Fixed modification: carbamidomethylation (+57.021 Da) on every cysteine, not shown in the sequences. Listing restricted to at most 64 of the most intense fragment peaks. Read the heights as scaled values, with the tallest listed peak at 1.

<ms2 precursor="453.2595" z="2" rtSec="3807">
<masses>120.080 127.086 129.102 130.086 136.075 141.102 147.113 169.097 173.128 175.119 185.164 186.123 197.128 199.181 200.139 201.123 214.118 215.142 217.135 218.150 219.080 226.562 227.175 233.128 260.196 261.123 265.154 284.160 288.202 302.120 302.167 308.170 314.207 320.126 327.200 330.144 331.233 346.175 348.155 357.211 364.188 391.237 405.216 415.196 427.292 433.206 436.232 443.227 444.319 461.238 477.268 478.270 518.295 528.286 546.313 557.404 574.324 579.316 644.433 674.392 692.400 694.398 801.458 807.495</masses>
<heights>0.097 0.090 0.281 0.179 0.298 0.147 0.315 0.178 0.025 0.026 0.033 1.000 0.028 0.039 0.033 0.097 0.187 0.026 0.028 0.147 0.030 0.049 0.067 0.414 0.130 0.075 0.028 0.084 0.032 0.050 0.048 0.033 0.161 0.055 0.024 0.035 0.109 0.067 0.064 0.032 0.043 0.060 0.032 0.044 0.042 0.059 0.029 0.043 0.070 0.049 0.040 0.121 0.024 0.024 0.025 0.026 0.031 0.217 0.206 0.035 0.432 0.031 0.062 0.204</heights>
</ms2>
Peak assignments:
- y1-H2O, 129.102
- y1-NH3, 130.086
- y1, 147.113
- a2, 186.123
- b2, 214.118
- internal SM, 219.080
- y2, 260.196
- internal VLT, 314.207
- internal TSM, 320.126
- b3, 327.200
- y3, 391.237
- y4-NH3, 461.238
- y4, 478.270
- y5, 579.316
- y6-H2O, 674.392
- y6, 692.400
First choice: NVLTSMLK
Match probability: 99%
Formula: C39H72N10O12S | Calculated monoisotopic mass: 904.5052 Da | Precursor error: -0.8 ppm | Matched intensity: 48% | Backbone bonds with an ion: 6 of 7

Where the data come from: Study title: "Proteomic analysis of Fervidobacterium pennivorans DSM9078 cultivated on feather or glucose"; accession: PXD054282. The specimen is from Fervidobacterium pennivorans DSM 9078. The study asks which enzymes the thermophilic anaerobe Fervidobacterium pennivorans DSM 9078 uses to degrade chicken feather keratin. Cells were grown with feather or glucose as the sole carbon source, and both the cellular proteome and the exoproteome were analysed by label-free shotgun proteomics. Recorded for this sample: strain: DSM 9078; genome: CP003260. Protease used: trypsin. Spectrometer: Orbitrap Exploris 480.